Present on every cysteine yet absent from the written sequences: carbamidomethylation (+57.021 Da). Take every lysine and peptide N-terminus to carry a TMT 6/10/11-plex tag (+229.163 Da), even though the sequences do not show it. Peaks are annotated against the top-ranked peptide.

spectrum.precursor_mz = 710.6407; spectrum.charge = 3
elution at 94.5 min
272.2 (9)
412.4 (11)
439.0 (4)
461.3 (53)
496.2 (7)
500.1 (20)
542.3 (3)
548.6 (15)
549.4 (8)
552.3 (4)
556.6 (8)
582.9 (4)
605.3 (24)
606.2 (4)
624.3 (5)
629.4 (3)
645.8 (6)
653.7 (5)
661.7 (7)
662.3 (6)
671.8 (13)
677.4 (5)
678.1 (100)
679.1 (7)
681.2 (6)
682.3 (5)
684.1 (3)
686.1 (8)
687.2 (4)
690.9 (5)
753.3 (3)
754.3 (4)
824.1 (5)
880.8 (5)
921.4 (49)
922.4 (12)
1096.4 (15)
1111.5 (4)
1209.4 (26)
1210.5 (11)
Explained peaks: y7-H3PO4^2+ or b6-H3PO4^2+ 412.4, y7^2+ 461.3, b3 542.3, b9-H3PO4^2+ 556.6, y11^2+ 661.7, prec-H3PO4^3+ 678.1, y6 754.3, y7 921.4, b9-H3PO4 1111.5, b9 1209.4, b9 isotope 1210.5
Suggested sequence: GRVVS(ph)NDDGS(ph)ISYESR - 45% / GRVVS(ph)NDDGSISYES(ph)R - 20% / GRVVS(ph)NDDGSIS(ph)YESR - 15%
The doubt is over which residue is modified.

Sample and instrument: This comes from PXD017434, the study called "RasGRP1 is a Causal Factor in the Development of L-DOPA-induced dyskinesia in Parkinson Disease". Sample source (organism): Mus musculus. The sample: material: striatum; treatment: L-DOPA; extract: phosphopeptide enrichment (Fe-NTA). Proteolysis: trypsin. These are CID spectra acquired on Orbitrap Fusion. Fragments were measured at unit resolution, so match them within 0.5 m/z.